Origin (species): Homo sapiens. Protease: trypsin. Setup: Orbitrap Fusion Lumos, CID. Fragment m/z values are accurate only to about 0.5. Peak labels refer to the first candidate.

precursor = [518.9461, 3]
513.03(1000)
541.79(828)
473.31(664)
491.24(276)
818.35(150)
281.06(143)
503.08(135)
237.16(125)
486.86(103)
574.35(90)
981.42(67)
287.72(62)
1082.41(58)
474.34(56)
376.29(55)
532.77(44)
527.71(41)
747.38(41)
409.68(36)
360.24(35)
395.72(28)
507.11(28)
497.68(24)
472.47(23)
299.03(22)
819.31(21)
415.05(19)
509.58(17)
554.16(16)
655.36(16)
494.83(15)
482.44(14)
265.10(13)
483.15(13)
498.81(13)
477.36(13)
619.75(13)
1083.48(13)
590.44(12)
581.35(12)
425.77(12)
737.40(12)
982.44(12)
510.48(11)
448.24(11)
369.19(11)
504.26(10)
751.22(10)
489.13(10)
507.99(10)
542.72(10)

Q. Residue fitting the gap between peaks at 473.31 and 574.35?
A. Spacing 101.04 -> threonine (T), residue mass 101.05.

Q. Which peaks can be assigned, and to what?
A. 376.29 is y(1), 473.31 is y(2), 237.16 is y(2)++, 574.35 is y(3), 287.72 is y(3)++, 737.40 is y(4), 747.38 is b(4), 818.35 is b(5), 409.68 is b(5)++, 981.42 is b(6), 491.24 is b(6)++, 1082.41 is b(7), 541.79 is b(7)++, 360.24 is y(4)-H2O++, 395.72 is y(5)-H2O++, 532.77 is b(7)-H2O++, 513.03 is parent-H2O+++, 474.34 is y(2) isotope, 819.31 is b(5) isotope, 982.44 is b(6) isotope, 1083.48 is b(7) isotope

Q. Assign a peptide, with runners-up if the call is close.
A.
- [+229.1629]-QEMEAYTPK[+229.1629] (near certain, 99%)

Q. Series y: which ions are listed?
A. y1, y2, y3 and y4.

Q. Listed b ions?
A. b4, b5, b6 and b7.

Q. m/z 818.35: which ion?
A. m/z: 818.35 | Ion: b(5) | Description: the first 5 residues (QEMEA), charge 1+

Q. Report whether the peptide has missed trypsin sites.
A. Zero missed sites.